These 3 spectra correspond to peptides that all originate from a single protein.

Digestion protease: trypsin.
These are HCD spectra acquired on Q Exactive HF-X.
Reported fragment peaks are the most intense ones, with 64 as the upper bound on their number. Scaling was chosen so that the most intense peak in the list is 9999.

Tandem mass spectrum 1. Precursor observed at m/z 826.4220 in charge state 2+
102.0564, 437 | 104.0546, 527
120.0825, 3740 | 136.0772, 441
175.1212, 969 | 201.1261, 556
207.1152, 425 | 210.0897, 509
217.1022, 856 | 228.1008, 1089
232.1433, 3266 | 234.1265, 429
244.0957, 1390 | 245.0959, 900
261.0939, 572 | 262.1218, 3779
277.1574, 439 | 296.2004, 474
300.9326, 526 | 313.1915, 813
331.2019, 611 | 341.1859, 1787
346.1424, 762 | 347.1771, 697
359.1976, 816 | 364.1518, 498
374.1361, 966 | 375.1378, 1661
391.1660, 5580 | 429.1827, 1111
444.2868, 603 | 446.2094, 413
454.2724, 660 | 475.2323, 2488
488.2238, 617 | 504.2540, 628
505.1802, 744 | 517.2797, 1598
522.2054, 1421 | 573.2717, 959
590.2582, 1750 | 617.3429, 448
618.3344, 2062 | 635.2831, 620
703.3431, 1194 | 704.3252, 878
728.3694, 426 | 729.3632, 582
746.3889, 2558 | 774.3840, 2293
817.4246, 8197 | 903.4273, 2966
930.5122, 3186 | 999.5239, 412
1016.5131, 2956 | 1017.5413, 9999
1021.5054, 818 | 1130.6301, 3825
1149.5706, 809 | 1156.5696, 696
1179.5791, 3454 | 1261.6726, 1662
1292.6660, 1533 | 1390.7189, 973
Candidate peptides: {"FNEMLSIAQTGLDGR": 0.99}
Ions assigned:
* 175.1212 = y1
* 232.1433 = y2
* 517.2797 = y5
* 618.3344 = y6
* 746.3889 = y7
* 817.4246 = y8
* 930.5122 = y9
* 1017.5413 = y10
* 1130.6301 = y11
* 1261.6726 = y12
* 1390.7189 = y13
* 262.1218 = b2
* 391.1660 = b3
* 522.2054 = b4
* 729.3632 = y7-17
* 245.0959 = b2-17
* 374.1361 = b3-17
* 505.1802 = b4-17
* 234.1265 = a2
* 201.1261 = int LS
* 244.0957 = int NE
* 261.0939 = int EM
* 313.1915 = int IAQ
* 375.1378 = int NEM
* 488.2238 = int NEML
* 102.0564 = immonium E
* 104.0546 = immonium M
* 120.0825 = immonium F

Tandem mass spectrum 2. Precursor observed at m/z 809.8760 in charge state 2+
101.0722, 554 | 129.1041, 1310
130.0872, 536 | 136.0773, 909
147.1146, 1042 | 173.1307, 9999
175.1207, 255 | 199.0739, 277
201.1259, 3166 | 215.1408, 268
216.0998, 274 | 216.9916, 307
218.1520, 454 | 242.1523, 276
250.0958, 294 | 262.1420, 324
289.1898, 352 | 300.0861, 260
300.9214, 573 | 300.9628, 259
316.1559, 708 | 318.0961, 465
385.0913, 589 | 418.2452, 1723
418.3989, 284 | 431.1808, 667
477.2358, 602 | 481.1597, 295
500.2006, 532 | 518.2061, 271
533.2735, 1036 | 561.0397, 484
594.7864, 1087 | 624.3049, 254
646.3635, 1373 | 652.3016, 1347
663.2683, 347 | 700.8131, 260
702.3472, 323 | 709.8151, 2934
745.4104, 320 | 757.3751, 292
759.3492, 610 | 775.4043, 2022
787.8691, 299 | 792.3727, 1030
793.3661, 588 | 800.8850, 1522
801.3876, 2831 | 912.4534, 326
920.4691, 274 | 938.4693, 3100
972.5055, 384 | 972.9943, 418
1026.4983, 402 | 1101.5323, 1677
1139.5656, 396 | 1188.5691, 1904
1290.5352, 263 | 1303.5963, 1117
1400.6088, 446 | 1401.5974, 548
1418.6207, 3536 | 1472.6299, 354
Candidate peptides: {"TVDDSYYELDRDK": 0.99}
Ions assigned:
* 147.1146 = y1
* 262.1420 = y2
* 418.2452 = y3
* 533.2735 = y4
* 646.3635 = y5
* 775.4043 = y6
* 938.4693 = y7
* 1101.5323 = y8
* 1188.5691 = y9
* 594.7864 = y9^2
* 1303.5963 = y10
* 652.3016 = y10^2
* 1418.6207 = y11
* 709.8151 = y11^2
* 759.3492 = y12^2
* 201.1259 = b2
* 316.1559 = b3
* 431.1808 = b4
* 1472.6299 = b12
* 129.1041 = y1-18
* 130.0872 = y1-17
* 1400.6088 = y11-18
* 1401.5974 = y11-17
* 700.8131 = y11-18^2
* 500.2006 = b5-18
* 663.2683 = b6-18
* 173.1307 = a2
* 300.0861 = int DDS-18
* 318.0961 = int DDS
* 481.1597 = int DDSY
* 136.0773 = immonium Y

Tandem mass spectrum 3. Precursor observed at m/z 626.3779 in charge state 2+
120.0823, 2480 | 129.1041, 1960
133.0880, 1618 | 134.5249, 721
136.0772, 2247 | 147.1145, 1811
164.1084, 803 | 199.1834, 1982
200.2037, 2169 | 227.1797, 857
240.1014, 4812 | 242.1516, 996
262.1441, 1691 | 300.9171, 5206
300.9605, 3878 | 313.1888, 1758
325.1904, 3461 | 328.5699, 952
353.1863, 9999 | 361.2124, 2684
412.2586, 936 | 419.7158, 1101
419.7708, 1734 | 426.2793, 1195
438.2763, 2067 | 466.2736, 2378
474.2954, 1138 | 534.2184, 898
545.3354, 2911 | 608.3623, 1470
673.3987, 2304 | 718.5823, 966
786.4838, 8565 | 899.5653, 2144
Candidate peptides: {"(-17.03)-QQLILQAIVDK": 0.99}
Ions assigned:
* 147.1145 = y1
* 262.1441 = y2
* 361.2124 = y3
* 474.2954 = y4
* 545.3354 = y5
* 673.3987 = y6
* 786.4838 = y7
* 899.5653 = y8
* 240.1014 = b2
* 353.1863 = b3
* 466.2736 = b4
* 129.1041 = y1-18
* 325.1904 = a3
* 438.2763 = a4
* 199.1834 = int LI-28
* 227.1797 = int LI
* 242.1516 = int QL
* 313.1888 = int LQA
* 412.2586 = int QAIV
* 426.2793 = int ILQA

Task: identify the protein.
LCP family protein (RAK27_08945, A0AAW9K5X0, Carnobacterium maltaromaticum).

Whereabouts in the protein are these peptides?
TVDDSYYELDRDK (53-65), QQLILQAIVDK (239-249), FNEMLSIAQTGLDGR (276-290).

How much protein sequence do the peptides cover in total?
Covered: 39 of 374 residues = 10%.